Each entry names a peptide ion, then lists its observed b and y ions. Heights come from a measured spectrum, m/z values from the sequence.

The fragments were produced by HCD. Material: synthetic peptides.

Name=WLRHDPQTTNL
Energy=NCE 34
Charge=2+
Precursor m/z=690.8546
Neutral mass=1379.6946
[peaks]
708.358, 100.0 b5
467.238, 35.3 b7^2
933.469, 16.6 b7
246.145, 14.0 y2
517.762, 13.3 b8^2
456.272, 12.1 b3
593.331, 10.5 b4
673.352, 9.6 y6
625.307, 8.8 b10^2
354.682, 7.0 b5^2
568.286, 6.5 b9^2
403.209, 6.2 b6^2
805.410, 4.8 b6
1034.517, 4.3 b8
347.193, 3.5 y3
1135.564, 2.4 b9
132.102, 2.3 y1
1081.538, 1.9 y9
300.171, 1.7 b2
448.240, 1.5 y4
541.273, 1.1 y9^2

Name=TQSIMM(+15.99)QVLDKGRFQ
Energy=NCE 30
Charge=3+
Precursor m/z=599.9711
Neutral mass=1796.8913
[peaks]
784.900, 100.0 y13^2
230.114, 48.5 b2
684.842, 40.5 y11^2
741.384, 17.2 y12^2
863.473, 16.2 y7
750.389, 13.7 y6
635.362, 13.5 y5
147.076, 12.8 y1
619.322, 12.0 y10^2
507.267, 9.7 y4
317.146, 8.2 b3
962.542, 6.0 y8
1090.600, 4.8 y9
432.240, 4.4 y7^2
545.804, 3.8 y9^2
318.185, 2.8 y5^2
294.145, 2.6 y2
450.246, 1.5 y3
481.775, 1.5 y8^2
1237.636, 1.5 y10
848.929, 1.4 y14^2
375.698, 1.1 y6^2
1368.676, 1.0 y11

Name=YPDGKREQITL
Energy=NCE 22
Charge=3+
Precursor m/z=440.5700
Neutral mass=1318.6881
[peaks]
578.820, 100.0 y10^2
594.804, 71.2 b10^2
544.280, 30.4 b9^2
530.293, 24.3 y9^2
132.102, 22.2 y1
233.150, 14.9 y2
487.738, 5.6 b8^2
472.780, 4.3 y8^2
261.123, 3.1 b2
376.150, 2.0 b3

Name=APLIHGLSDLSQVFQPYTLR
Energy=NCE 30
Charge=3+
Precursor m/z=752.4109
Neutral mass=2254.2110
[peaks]
649.367, 100.0 y5
924.494, 71.3 y7
777.425, 30.9 y6
1023.562, 18.6 y8
616.835, 17.1 b12^2
552.314, 14.5 y4
904.489, 14.1 b9
1232.663, 13.3 b12
1017.573, 13.1 b10
325.187, 10.8 y5^2
509.290, 10.5 b10^2
666.370, 10.0 b13^2
1104.605, 8.5 b11
175.119, 8.3 y1
552.806, 8.3 b11^2
1331.732, 7.4 b13
452.748, 6.9 b9^2
532.324, 5.1 b5
1151.621, 4.6 y9
702.430, 4.3 b7
389.251, 3.9 y3
288.203, 3.3 y2
789.462, 2.9 b8
1478.800, 2.8 b14
282.181, 2.5 b3
169.097, 2.5 b2
1238.653, 2.4 y10
1606.859, 1.7 b15
739.904, 1.7 b14^2
462.751, 1.7 y7^2
395.265, 1.5 b4
512.285, 1.2 y8^2

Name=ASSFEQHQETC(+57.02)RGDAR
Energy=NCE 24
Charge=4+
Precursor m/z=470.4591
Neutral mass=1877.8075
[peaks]
574.253, 100.0 y14^3
603.264, 49.6 y15^3
545.243, 27.1 y13^3
159.076, 11.6 b2
496.220, 8.6 y12^3
246.156, 8.3 y2
453.206, 6.2 y11^3
568.906, 4.6 b15^3
615.276, 3.6 y10^2
418.196, 2.3 y7^2
743.826, 2.1 y12^2
679.305, 2.0 y11^2
482.717, 1.8 y8^2

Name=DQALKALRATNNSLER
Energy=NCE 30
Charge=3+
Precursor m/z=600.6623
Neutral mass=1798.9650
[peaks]
686.886, 100.0 y12^2
244.093, 91.5 b2
778.947, 87.4 y14^2
622.839, 81.3 y11^2
743.428, 64.4 y13^2
315.130, 63.4 b3
175.119, 44.0 y1
587.320, 17.8 y10^2
530.778, 7.3 y9^2
813.434, 6.0 b15^2
618.321, 5.5 y5
428.214, 5.5 b4
504.278, 5.0 y4
732.363, 5.0 y6
904.448, 3.8 y8
627.346, 3.4 b6
591.833, 3.2 b11^2
833.411, 3.1 y7
692.371, 2.9 b13^2
304.162, 2.6 y2
417.246, 2.1 y3
448.769, 2.0 b8^2

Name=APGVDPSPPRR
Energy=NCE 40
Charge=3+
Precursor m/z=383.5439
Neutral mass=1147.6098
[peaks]
355.209, 100.0 y6^2
175.119, 46.5 y1
263.166, 44.7 y4^2
525.326, 15.7 y4
490.767, 12.8 y9^2
306.682, 10.8 y5^2
612.358, 9.7 y5
169.097, 9.5 b2
709.410, 8.6 y6
428.273, 6.7 y3
226.119, 6.4 b3
412.722, 3.4 y7^2
462.257, 3.0 y8^2